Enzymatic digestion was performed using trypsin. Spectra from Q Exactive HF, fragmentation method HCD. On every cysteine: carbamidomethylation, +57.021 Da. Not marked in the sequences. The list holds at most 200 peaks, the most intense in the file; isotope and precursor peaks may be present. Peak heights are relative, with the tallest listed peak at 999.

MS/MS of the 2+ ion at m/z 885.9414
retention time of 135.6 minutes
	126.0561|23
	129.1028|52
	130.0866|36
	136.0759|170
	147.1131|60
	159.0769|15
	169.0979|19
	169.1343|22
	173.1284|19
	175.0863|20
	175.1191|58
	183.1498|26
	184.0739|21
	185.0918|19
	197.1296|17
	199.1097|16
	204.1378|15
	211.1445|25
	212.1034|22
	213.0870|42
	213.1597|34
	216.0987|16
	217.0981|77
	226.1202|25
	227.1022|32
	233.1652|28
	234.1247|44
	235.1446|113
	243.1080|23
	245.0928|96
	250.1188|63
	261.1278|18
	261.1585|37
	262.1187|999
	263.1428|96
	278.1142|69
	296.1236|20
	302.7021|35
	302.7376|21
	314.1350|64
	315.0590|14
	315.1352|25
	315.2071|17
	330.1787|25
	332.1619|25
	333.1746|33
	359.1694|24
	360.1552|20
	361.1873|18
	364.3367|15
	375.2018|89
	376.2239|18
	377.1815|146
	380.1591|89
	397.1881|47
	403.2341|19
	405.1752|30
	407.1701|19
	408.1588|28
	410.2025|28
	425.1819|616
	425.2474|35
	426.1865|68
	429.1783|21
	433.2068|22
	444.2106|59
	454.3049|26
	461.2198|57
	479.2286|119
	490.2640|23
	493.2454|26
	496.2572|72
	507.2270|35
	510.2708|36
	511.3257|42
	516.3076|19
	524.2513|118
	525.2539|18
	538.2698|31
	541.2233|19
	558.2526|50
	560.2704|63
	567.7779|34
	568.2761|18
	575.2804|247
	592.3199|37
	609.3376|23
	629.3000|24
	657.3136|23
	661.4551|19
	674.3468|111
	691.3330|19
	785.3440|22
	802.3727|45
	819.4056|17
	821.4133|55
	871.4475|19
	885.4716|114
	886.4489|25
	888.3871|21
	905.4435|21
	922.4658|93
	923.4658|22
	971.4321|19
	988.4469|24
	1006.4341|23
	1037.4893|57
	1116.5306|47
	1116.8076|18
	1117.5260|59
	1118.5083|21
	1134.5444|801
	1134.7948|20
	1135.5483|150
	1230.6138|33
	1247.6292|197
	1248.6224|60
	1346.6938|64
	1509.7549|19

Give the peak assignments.
147.1131 y(1) +K, 333.1746 y(3) +GE, 575.2804 y(5) +NQ, 674.3468 y(6) +V, 821.4133 y(7) +F, 922.4658 y(8) +T, 1037.4893 y(9) +D, 1134.5444 y(10) +P, 567.7779 y(10)++, 1247.6292 y(11) +L, 1346.6938 y(12) +V, 1509.7549 y(13) +Y, 262.1187 b(2) +FN, 425.1819 b(3) +Y, 524.2513 b(4) +V, 129.1028 y(1)-H2O, 130.0866 y(1)-NH3, 444.2106 y(4)-NH3, 558.2526 y(5)-NH3, 657.3136 y(6)-NH3, 905.4435 y(8)-NH3, 1116.5306 y(10)-H2O, 1117.5260 y(10)-NH3, 1230.6138 y(11)-NH3, 245.0928 b(2)-NH3, 407.1701 b(3)-H2O, 408.1588 b(3)-NH3, 507.2270 b(4)-NH3, 234.1247 a(2), 397.1881 a(3), 496.2572 a(4), 183.1498 int LP-CO, 185.0918 int PD-CO, 211.1445 int LP, 213.0870 int PD, 213.1597 int VL, 243.1080 int NQ, 250.1188 int NY-CO, 278.1142 int NY, 296.1236 int PDT-H2O, 314.1350 int PDT, 361.1873 int FVN, 376.2239 int YVL, 377.1815 int NYV, 490.2640 int NYVL, 560.2704 int PDTFV, 136.0759 Y immonium, 315.1352 int PDT iso1, 426.1865 b(3) iso1, 525.2539 b(4) iso1, 568.2761 y(10)++ iso1, 923.4658 y(8) iso1, 1135.5483 y(10) iso1, 1248.6224 y(11) iso1

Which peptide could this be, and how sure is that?
FNYVLPDTFVNQGEK (very high)

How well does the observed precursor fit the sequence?
Calculated m/z: 885.9385; error: +3.3 ppm.

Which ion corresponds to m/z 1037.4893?
At m/z 1037.4893: y(9), corresponding to the last 9 residues (DTFVNQGEK), charge 1+.

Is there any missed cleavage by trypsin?
There are none.

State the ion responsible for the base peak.
The signal at m/z 262.1187 corresponds to b(2), namely the first 2 residues (FN), charge 1+.